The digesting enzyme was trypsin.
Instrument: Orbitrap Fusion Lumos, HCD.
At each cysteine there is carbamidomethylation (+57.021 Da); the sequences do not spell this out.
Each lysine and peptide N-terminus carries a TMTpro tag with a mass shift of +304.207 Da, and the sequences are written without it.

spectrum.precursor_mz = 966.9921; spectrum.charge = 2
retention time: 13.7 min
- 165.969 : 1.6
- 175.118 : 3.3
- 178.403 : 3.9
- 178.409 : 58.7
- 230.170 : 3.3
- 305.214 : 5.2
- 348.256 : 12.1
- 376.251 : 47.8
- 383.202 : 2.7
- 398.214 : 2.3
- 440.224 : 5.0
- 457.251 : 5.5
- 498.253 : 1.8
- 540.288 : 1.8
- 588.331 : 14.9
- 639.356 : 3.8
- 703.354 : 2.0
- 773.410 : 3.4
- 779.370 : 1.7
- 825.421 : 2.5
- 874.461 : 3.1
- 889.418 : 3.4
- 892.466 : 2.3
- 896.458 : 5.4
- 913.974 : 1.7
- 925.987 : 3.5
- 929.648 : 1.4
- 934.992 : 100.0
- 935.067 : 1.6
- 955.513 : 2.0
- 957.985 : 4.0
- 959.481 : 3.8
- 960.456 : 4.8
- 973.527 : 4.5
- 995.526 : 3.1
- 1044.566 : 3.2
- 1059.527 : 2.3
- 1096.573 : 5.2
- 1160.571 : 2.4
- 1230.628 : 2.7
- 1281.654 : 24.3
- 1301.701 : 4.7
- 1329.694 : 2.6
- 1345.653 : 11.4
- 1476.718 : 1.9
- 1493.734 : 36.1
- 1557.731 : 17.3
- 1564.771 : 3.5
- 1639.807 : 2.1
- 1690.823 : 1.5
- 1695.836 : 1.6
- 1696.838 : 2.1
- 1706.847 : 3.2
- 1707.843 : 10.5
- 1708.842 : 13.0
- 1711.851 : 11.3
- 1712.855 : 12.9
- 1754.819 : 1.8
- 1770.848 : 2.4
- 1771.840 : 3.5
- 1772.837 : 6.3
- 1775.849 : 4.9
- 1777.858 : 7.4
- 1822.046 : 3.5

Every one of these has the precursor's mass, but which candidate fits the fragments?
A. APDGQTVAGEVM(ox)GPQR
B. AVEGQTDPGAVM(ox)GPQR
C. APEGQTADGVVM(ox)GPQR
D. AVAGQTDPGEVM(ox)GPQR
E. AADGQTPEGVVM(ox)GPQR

The answer is APDGQTVAGEVM(ox)GPQR, option A. The matched b and y ions number 19 for A, 9 for B, 9 for C, 11 for D and 9 for E.

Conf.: 0.99
Marked peaks: 175.12 [y1], 305.21 [cleaved tag], 348.26 [a1], 376.25 [b1], 383.20 [y3-NH3], 440.22 [y4-NH3], 457.25 [y4], 540.29 [y5-CH4SO], 588.33 [b3], 639.36 [y6-CH4SO], 703.35 [y6], 773.41 [b5], 779.37 [y15++], 825.42 [y8-CH4SO], 874.46 [b6], 889.42 [y8], 896.46 [y9-CH4SO], 934.99 [p-CH4SO++], 955.51 [b7-H2O], 957.99 [p-H2O++], 960.46 [y9], 973.53 [b7], 995.53 [y10-CH4SO], 1044.57 [b8], 1059.53 [y10], 1096.57 [y11-CH4SO], 1160.57 [y11], 1230.63 [b10], 1281.65 [y13-CH4SO], 1301.70 [a11], 1329.69 [b11], 1345.65 [y13], 1476.72 [b12], 1493.73 [y15-CH4SO], 1557.73 [y15]